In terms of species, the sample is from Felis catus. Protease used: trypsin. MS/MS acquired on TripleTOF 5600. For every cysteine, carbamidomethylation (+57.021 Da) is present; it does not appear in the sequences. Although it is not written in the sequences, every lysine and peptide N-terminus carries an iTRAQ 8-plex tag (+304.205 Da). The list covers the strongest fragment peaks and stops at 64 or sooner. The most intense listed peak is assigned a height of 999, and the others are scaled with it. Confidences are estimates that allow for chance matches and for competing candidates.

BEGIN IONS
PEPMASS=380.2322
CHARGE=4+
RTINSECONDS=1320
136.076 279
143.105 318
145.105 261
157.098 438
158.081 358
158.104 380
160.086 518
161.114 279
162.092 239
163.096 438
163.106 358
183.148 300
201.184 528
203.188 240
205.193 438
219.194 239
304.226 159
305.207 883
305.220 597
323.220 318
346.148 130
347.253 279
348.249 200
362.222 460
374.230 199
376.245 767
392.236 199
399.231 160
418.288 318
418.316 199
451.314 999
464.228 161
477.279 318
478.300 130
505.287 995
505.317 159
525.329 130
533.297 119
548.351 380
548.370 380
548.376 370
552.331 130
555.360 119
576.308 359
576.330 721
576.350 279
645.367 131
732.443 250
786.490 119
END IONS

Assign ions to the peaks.
* 305.207 = intact tag
* 348.249 = a1+
* 376.245 = b1+
* 451.314 = y1+
* 505.287 = b2+
* 548.370 = y2+
* 576.330 = b3+
* 732.443 = y4+

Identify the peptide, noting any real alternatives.
  AEAPLPSPK (prob. 0.99)

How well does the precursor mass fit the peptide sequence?
The error is -5.1 ppm relative to the theoretical m/z of 380.2341.

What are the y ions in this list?
y1, y2 and y4.

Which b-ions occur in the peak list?
b1, b2 and b3.

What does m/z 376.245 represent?
m/z 376.245 = b1+; the first residue (A), charge 1+.